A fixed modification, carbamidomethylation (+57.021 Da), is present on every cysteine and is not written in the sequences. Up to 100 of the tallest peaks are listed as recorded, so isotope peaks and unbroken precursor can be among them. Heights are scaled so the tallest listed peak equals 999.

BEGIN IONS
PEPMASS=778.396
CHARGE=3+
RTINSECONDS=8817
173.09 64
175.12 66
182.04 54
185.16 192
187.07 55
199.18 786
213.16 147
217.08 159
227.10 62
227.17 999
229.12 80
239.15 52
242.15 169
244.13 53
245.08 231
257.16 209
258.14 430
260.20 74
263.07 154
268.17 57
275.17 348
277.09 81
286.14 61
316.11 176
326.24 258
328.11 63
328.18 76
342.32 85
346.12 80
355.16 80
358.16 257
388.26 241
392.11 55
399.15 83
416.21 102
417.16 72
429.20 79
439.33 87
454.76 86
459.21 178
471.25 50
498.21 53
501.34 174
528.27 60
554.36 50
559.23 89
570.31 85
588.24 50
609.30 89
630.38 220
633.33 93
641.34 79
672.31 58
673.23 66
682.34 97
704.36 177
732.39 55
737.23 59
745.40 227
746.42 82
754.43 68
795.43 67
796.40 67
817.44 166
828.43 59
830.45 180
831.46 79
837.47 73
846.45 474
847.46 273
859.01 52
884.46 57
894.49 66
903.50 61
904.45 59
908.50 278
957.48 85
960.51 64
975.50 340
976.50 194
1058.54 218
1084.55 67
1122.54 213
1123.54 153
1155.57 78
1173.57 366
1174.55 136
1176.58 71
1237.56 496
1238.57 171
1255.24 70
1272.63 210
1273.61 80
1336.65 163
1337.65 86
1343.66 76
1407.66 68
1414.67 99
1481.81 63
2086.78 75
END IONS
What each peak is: [(275.17, "y2"), (388.26, "y3"), (501.34, "y4"), (630.38, "y5"), (745.40, "y6"), (846.45, "y7"), (975.50, "y8"), (1122.54, "y9"), (1237.56, "y10"), (1407.66, "y12"), (227.17, "b2"), (326.24, "b3"), (439.33, "b4"), (554.36, "b5"), (754.43, "b7"), (257.16, "y2-H2O"), (258.14, "y2-NH3"), (957.48, "y8-H2O"), (1058.54, "y9-CH4SO"), (1173.57, "y10-CH4SO"), (1272.63, "y11-CH4SO"), (1343.66, "y12-CH4SO"), (837.47, "b8-H2O"), (908.50, "b9-H2O"), (199.18, "a2"), (173.09, "int AT"), (185.16, "int LV-CO"), (213.16, "int LV"), (217.08, "int TD"), (229.12, "int LD"), (242.15, "int IQ"), (244.13, "int ATA"), (245.08, "int DE"), (263.07, "int DM[+15.9949]"), (277.09, "int M[+15.9949]E"), (286.14, "int AVD"), (316.11, "int DEA"), (328.11, "int ETD-H2O"), (328.18, "int VLD"), (346.12, "int ETD"), (358.16, "int LDE"), (392.11, "int DM[+15.9949]E"), (417.16, "int DEAT"), (429.20, "int LDEA"), (459.21, "int TDEL"), (471.25, "int DELI"), (847.46, "y7 13C"), (976.50, "y8 13C"), (1123.54, "y9 13C"), (1238.57, "y10 13C")]
Putative IDs: {"ILVLDEATAAVDM[+15.9949]ETDELIQK": "99%"}
Calculated mass: 2332.1720 Da | Matched intensity: 72% | Bonds covered: 15 of 20 | Observed mass: 2332.166 Da | Stretches of unproven order: E6-A7, T8-A9, A10-V11, Q20-K21

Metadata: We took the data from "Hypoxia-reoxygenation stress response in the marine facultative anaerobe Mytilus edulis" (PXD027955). The sample under study is from Mytilus edulis. Digestion enzyme: trypsin. Instrument of acquisition: Q Exactive.